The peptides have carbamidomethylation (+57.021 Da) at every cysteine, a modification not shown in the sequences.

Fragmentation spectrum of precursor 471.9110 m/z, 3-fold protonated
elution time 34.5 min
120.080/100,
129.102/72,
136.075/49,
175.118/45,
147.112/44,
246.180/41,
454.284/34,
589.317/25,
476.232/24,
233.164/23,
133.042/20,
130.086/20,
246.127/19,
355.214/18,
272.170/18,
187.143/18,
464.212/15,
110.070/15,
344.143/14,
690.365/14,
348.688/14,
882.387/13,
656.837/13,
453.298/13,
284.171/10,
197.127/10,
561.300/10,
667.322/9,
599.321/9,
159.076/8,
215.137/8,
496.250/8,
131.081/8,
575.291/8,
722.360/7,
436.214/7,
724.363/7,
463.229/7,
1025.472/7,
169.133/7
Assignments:
y(1): 147.11
y(2): 246.18
y(4): 476.23
y(5): 589.32
y(6): 690.37
y(9): 1025.47
b(5): 561.30
b(6): 724.36
y(1)-18: 129.10
y(1)-17: 130.09
a(2): 233.16
int TL-28: 187.14
int TL-18: 197.13
int TL: 215.14
int LDD: 344.14
int KN[Deamidated]GY: 464.21
imm F: 120.08
imm Y: 136.08
Sequence: FLKN[Deamidated]GYTLDDVK - 95%
Monoisotopic mass: 1412.7187 Da
Bond coverage: 7 of 11
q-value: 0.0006
Order taken from the database: F1-K3, N4-G5

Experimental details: Protein cleavage by trypsin. Peptides were fragmented with HCD and the spectra were recorded on Orbitrap Exploris 480.